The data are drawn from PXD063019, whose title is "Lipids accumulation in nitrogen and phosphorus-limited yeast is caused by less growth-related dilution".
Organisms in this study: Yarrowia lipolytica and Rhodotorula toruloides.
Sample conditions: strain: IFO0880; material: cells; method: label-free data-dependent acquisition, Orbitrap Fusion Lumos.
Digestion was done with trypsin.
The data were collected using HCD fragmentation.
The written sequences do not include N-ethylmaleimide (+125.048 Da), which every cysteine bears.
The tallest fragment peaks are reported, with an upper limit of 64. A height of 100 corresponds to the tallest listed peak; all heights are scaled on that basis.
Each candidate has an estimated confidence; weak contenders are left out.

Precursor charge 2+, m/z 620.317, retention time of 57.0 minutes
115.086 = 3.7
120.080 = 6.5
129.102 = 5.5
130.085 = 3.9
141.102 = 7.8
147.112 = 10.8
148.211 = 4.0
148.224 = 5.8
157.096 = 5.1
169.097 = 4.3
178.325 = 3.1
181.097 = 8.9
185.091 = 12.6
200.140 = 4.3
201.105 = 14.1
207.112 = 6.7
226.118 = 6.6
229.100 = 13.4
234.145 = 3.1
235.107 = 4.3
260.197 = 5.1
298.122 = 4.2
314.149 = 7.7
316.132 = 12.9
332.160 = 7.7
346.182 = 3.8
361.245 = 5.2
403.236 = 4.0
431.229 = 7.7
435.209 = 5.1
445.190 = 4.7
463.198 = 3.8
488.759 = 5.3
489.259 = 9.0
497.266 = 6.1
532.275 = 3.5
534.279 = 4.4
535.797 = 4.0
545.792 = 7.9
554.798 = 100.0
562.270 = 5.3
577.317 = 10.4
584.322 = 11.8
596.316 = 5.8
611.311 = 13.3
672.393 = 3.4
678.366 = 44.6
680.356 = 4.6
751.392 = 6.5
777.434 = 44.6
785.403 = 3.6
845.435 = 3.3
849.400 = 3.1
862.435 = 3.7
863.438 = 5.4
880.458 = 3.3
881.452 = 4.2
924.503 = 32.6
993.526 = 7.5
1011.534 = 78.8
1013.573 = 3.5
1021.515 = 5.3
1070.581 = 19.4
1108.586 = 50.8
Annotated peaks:
F immonium 120.080
y1-H2O 129.102
y1-NH3 130.085
y1 147.112
internal-PS-CO 157.096
internal-PS 185.091
a2 201.105
internal-SF-CO 207.112
b2 229.100
internal-SF 235.107
y2 260.197
b3-H2O 298.122
internal-PSF-H2O 314.149
b3 316.132
internal-PSF 332.160
y3 361.245
internal-PSFV 431.229
b4-H2O 445.190
b4 463.198
y9-H2O++ 497.266
internal-PSFVT 532.275
y10-H2O++ 545.792
y10++ 554.798
b5 562.270
y5 577.317
precursor-H2O++ 611.311
y6 678.366
y7 777.434
y8 924.503
y9-H2O 993.526
y9 1011.534
y10 1108.586
Peptide candidates:
1. MPSFVTSETLK, confident
Modified residues: none; Elemental formula: C55H90N12O18S; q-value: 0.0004; Observed mass: 1238.619 Da; Residues the ladder does not order: S7-E8